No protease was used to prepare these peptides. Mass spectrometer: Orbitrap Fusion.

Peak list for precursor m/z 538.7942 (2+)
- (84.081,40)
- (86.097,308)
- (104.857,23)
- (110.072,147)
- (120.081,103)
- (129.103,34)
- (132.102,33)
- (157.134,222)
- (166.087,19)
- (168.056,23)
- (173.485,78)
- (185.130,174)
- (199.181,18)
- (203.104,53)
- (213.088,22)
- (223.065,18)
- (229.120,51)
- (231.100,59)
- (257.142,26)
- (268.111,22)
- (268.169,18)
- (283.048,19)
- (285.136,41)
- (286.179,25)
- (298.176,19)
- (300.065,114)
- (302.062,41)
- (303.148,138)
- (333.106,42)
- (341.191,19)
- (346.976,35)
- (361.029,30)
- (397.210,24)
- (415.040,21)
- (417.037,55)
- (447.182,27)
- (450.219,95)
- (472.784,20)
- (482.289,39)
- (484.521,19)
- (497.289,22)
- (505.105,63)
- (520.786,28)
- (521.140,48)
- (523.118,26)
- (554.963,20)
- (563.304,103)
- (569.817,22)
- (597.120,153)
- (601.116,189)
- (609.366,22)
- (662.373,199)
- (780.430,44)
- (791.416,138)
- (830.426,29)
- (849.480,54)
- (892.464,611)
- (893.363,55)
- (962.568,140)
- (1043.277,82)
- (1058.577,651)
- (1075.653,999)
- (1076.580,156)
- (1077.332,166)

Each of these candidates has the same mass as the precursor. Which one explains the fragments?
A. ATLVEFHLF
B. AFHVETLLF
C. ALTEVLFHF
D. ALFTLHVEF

C. Count of matched b and y ions: 4 for A, 1 for B, 9 for C and 3 for D.

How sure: high
Peak assignments: 86.097 L/I immonium; 110.072 H immonium; 120.081 F immonium; 157.134 a_2; 166.087 y_1; 185.130 b_2; 268.169 b_3-H2O; 285.136 y_2-H2O; 286.179 b_3; 303.148 y_2; 397.210 b_4-H2O; 450.219 y_3; 497.289 int. VLFH; 563.304 y_4; 609.366 b_6-H2O; 662.373 y_5; 791.416 y_6; 892.464 y_7